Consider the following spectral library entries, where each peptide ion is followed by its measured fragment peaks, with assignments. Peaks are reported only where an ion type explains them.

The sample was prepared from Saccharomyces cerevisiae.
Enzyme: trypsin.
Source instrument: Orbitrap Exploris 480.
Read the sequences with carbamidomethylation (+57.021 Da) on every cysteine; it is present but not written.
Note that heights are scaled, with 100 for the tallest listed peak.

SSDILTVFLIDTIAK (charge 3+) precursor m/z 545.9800
[120.08]=100 [immonium F]
[129.10]=9 [y1-H2O]
[147.08]=10 [a2]
[147.11]=13 [y1]
[175.07]=11 [b2]
[201.12]=16 [y2-NH3]
[218.15]=26 [y2]
[290.10]=15 [b3]
[312.16]=17 [int. IDT-H2O]
[330.17]=18 [int. IDT]
[403.18]=11 [b4]
[432.28]=20 [y4]
[599.31]=11 [b6-H2O]
[617.32]=9 [b6]
[660.39]=49 [y6]
[773.48]=26 [y7]
[920.56]=17 [y8]
ID confidence: 99%

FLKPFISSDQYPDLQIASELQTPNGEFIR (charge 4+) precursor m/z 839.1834
[101.07]=7 [immonium Q]
[102.06]=6 [immonium E]
[120.08]=13 [immonium F]
[136.08]=30 [immonium Y]
[175.12]=11 [y1]
[212.10]=11 [int. PN]
[213.09]=18 [int. PD]
[217.08]=6 [int. SE]
[230.11]=9 [int. QT]
[233.16]=8 [a2]
[242.15]=11 [int. LQ]
[242.19]=4 [int. LK]
[261.16]=6 [b2]
[326.17]=10 [int. PDL]
[343.20]=7 [int. LQT]
[358.21]=10 [int. PFI]
[416.72]=13 [y7++]
[435.27]=8 [y3]
[454.23]=31 [int. PDLQ]
[518.28]=5 [b9++]
[567.32]=15 [int. PDLQI]
[621.34]=14 [y5]
[735.38]=11 [y6]
[746.46]=13 [b6]
[815.40]=7 [y7-NH3]
[832.43]=100 [y7]
[933.47]=31 [y8]
[1043.53]=11 [y9-H2O]
[1044.52]=14 [y9-NH3]
[1061.54]=19 [y9]
[1163.61]=12 [b10]
[1174.63]=9 [y10]
[1326.69]=7 [b11]
[1461.72]=8 [y13]
ID confidence: 99%

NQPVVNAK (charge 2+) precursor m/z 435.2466
[101.07]=60 [immonium Q]
[129.10]=37 [y1-H2O]
[130.09]=22 [y1-NH3]
[147.11]=25 [y1]
[226.08]=39 [b2-NH3]
[243.11]=36 [b2]
[296.20]=10 [int. PVV]
[332.20]=29 [y3]
[410.24]=17 [int. PVVN]
[431.26]=34 [y4]
[481.28]=19 [int. PVVNA]
[530.33]=14 [y5]
[627.38]=100 [y6]
ID confidence: 99%

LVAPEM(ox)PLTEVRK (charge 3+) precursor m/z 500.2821
[129.10]=8 [y1-H2O]
[141.10]=14 [int. AP-CO]
[147.11]=4 [y1]
[169.10]=11 [int. AP]
[171.11]=4 [int. VA]
[185.16]=100 [a2]
[199.11]=8 [int. PE-CO]
[213.16]=54 [b2]
[227.10]=23 [int. PE]
[277.09]=10 [int. EM(ox)]
[284.20]=8 [b3]
[298.14]=9 [int. APE]
[303.21]=4 [y2]
[374.14]=37 [int. PEM(ox)]
[402.28]=18 [y3]
[405.88]=4 [y10+++]
[421.76]=7 [y7++]
[445.18]=12 [int. APEM(ox)]
[463.28]=9 [y8-CH4SO++]
[495.28]=9 [y8++]
[531.33]=8 [y4]
[576.33]=15 [y10-CH4SO++]
[608.32]=31 [y10++]
[611.84]=11 [y11-CH4SO++]
[632.37]=30 [y5]
[643.84]=30 [y11++]
[745.46]=10 [y6]
[825.48]=4 [y7-NH3]
[842.51]=97 [y7]
[989.54]=12 [y8]
[1054.59]=10 [y9-CH4SO]
[1118.59]=7 [y9]
ID confidence: 99%